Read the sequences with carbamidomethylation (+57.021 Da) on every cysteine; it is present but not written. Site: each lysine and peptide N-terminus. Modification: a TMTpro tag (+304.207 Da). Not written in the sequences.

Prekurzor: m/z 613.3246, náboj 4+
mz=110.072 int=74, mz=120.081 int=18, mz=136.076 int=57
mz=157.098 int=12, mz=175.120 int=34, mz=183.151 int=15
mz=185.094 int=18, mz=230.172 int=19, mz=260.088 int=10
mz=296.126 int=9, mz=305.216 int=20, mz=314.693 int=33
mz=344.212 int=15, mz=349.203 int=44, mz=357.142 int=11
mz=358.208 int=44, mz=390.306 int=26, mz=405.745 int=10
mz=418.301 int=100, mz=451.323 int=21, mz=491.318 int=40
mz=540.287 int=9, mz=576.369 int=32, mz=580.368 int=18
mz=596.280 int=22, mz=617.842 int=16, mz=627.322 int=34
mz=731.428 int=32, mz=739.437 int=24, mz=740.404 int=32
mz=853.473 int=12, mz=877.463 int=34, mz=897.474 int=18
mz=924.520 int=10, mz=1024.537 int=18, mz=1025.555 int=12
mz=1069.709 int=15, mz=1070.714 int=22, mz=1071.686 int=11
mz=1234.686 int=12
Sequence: LPTDPSGDEPIFHISHIDR - confident, 99%
PTMs: only the fixed ones | Chemical formula: C103[13C]7H169N27[15N]2O34 | Calculated mass: 2449.2562 Da | Precursor error: +5.3 ppm | From protein: Intersectin-1 (Itsn1, Q9Z0R4) | Neutral mass: 2449.269 Da | Residues whose order the peaks leave open: P2-D4, P5-E9, P10-I11, H16-D18
What each peak is: 175.120 is y1+ | 540.287 is y4+ | 627.322 is y5+ | 740.404 is y6+ | 877.463 is y7+ | 1024.537 is y8+ | 1234.686 is y10+ | 617.842 is y10++ | 418.301 is b1+ | 731.428 is b4+ | 390.306 is a1+ | 157.098 is internal PS-CO | 185.094 is internal PS | 260.088 is internal SGD | 357.142 is internal DPSG | 110.072 is imm H | 120.081 is imm F | 305.216 is tag ion

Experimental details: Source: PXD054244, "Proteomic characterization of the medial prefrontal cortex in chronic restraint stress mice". The sample was sourced from Mus musculus. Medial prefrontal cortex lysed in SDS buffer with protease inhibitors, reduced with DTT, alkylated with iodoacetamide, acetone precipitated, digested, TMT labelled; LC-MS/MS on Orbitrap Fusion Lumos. Recorded for this sample: material: medial prefrontal cortex. Digestion protease: trypsin. Acquired on Orbitrap Fusion Lumos.